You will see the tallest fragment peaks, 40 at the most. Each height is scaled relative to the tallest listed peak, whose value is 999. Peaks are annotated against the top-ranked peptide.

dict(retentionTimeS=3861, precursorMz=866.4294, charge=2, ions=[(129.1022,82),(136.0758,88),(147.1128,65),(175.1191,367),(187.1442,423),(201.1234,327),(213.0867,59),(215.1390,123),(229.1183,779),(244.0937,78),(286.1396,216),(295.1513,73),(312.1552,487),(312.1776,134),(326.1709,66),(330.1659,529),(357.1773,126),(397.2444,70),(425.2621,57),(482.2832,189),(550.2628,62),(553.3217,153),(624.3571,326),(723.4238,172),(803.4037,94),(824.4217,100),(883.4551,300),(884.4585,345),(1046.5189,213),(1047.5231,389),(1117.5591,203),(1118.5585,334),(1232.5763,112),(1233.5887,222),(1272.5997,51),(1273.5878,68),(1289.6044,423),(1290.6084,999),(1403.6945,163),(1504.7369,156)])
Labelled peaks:
| m/z | ion |
|---|---|
| 229.12 | b(2) |
| 330.17 | b(3) |
| 312.16 | b(3)-H2O |
| 187.14 | int(TI-CO) |
| 1289.60 | y(12) |
| 175.12 | y(1) |
| 201.12 | a(2) |
| 624.36 | y(6) |
| 883.46 | y(8) |
| 286.14 | int(IGD) |
| 1046.52 | y(9) |
| 1117.56 | y(10) |
| 482.28 | y(4) |
| 723.42 | y(7) |
| 553.32 | y(5) |
| 312.18 | y(2) |
| 357.18 | int(IGDA) |
| 215.14 | int(TI) |
| 1232.58 | y(11) |
| 136.08 | Imm-Y |
| 244.09 | int(GDA) |
| 295.15 | y(2)-NH3 |
| 425.26 | y(3) |
Interpretation: VETIGDAYC(cam)VAAGLHR
Probability correct: 0.99
Lower-ranked matches: n/a
Mods: carbamidomethylation on C9 | Molecular formula: C74H118N22O24S | Calculated monoisotopic mass: 1730.8410 Da | Error: +1.9 ppm | Matched intensity: 64% | Backbone bonds with an ion: 14 of 15 | Protein: Guanylate cyclase soluble subunit alpha-2 (GUCY1A2, P33402) | Residues: 565-580 | Organism: Homo sapiens | Measured neutral mass: 1730.844 Da

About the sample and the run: The analysed material came from Homo sapiens. Sample conditions: clinical group: histologically normal; time: fetal; material: brain; extract: basic reversed-phase peptide fractionation; method: basic reversed-phase fractionation, LTQ Orbitrap Elite; fraction: 10. Digestion was done with trypsin. Fragmentation = HCD.